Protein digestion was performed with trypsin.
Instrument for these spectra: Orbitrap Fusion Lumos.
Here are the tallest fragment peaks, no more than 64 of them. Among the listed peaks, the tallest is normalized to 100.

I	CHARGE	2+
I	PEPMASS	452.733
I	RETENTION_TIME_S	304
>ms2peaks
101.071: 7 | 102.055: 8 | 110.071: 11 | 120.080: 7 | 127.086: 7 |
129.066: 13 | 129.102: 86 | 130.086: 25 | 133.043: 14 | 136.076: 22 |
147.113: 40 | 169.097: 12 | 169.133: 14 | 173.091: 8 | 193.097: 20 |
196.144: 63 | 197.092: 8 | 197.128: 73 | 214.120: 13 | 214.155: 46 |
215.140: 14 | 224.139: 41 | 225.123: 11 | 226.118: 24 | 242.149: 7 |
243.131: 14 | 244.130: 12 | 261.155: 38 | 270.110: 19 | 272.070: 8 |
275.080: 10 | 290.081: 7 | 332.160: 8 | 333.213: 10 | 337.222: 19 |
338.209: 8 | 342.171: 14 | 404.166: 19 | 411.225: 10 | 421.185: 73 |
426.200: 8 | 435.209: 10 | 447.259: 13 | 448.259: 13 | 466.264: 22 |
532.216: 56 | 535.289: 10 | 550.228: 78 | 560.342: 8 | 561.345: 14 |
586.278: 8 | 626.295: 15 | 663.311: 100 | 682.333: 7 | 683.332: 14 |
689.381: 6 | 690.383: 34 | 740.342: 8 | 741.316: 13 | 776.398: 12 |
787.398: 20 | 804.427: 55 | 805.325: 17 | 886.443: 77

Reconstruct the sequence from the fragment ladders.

The precursor has m/z 452.733 and charge 2+, which gives a neutral mass of 903.451 Da.

y-ion series, C-terminus onward, starting at 19.018 (water plus a proton):
y1 147.113: +128.095 = K
y2 261.155: +114.042 = N
y3 421.185: +160.030 = C(+57.02)
y4 550.228: +129.043 = E
y5 663.311: +113.083 = L/I
y6 776.398: +113.087 = L/I
MH+ exceeds the last y ion by 128.06, corresponding to Q

The peptide in the match is QLLEC[Carbamidomethyl]NK, at 903.448 Da by calculation. Note that the steps do not separate L from I.

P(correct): 99%
Interpreted peaks: a1 (101.071), imm(E) (102.055), y1-H2O (129.102), y1-NH3 (130.086), imm(C(cam)) (133.043), y1 (147.113), a2 (214.155), internal LE-CO (215.140), b2-H2O (224.139), b2-NH3 (225.123), b2 (242.149), internal LE (243.131), y2-NH3 (244.130), y2 (261.155), internal EC[Carbamidomethyl]-H2O (272.070), internal C[Carbamidomethyl]N (275.080), internal EC[Carbamidomethyl] (290.081), y5++ (332.160), b3-H2O (337.222), b3-NH3 (338.209), y3 (421.185), b4-H2O (466.264), y4-H2O (532.216), y4 (550.228), b5-H2O (626.295), y5 (663.311), b6-H2O (740.342), b6-NH3 (741.316), y6 (776.398)
Further peaks fit a co-eluting peptide: VNELNSVK, charge 2, m/z 451.75; its peaks: b2 (214.120), y3 (333.213), y4 (447.259), y5 (560.342), y6 (689.381)